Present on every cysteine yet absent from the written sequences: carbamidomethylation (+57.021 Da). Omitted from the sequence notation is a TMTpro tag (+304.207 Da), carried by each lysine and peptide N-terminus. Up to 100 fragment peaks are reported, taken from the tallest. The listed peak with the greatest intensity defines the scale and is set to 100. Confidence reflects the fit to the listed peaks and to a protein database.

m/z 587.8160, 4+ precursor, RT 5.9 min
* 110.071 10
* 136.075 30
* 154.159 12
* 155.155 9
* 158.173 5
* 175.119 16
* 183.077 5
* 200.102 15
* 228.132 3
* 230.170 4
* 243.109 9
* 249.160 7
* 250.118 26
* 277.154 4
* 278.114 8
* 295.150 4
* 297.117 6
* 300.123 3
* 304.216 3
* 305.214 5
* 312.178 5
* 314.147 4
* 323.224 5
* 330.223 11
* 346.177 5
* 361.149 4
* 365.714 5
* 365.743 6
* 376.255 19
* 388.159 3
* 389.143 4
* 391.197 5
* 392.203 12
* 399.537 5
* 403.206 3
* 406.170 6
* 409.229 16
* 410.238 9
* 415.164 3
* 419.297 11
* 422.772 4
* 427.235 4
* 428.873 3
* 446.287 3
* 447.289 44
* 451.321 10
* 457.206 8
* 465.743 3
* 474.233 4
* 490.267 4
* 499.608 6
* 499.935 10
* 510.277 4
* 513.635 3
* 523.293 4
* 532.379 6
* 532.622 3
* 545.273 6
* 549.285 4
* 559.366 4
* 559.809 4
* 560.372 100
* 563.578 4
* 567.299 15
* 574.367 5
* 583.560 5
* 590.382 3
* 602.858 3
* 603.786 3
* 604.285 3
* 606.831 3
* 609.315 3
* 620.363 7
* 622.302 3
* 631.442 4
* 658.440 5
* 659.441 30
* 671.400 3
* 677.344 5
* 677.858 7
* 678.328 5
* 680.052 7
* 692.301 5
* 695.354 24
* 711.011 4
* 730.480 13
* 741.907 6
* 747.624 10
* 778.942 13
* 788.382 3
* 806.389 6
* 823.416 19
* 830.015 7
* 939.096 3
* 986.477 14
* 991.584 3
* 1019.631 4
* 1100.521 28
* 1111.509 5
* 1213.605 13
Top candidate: AALVAQNYINYQQGTPHR (very high, 99%)
Formula: C98[13C]7H163N29[15N]2O30
Bonds covered: 15 of 17
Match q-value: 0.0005
Protein match: Latexin (LXN, Q9BS40)
Protein's organism: Homo sapiens
Observed mass: 2347.235 Da
Order taken from the database: Q6-Y8
Identified fragments: 175.119 [y1]; 312.178 [y2]; 409.229 [y3]; 510.277 [y4]; 567.299 [y5]; 695.354 [y6]; 823.416 [y7]; 986.477 [y8]; 1100.521 [y9]; 1213.605 [y10]; 376.255 [b1]; 447.289 [b2]; 560.372 [b3]; 659.441 [b4]; 730.480 [b5]; 295.150 [y2-17]; 392.203 [y3-17]; 549.285 [y5-18]; 677.344 [y6-18]; 678.328 [y6-17]; 806.389 [y7-17]; 403.206 [y7-18(2+)]; 419.297 [a2]; 532.379 [a3]; 631.442 [a4]; 583.560 [p-17(4+)]; 200.102 [internal AQ]; 228.132 [internal IN]; 243.109 [internal QN]; 249.160 [internal YI-28]; 250.118 [internal NY-28]; 277.154 [internal YI]; 278.114 [internal NY]; 314.147 [internal AQN]; 391.197 [internal NYI]; 406.170 [internal QNY]; 110.071 [imm(H)]; 136.075 [imm(Y)]; 305.214 [cleaved tag]

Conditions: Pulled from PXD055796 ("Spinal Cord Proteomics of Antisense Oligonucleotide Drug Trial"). The biological material was derived from Homo sapiens. The sample: run type: fraction series; material: spinal cord tissue; extract: high-pH reversed-phase peptide fraction; fraction: 06. Digestion was done with trypsin. Spectra were recorded on Orbitrap Astral using HCD fragmentation.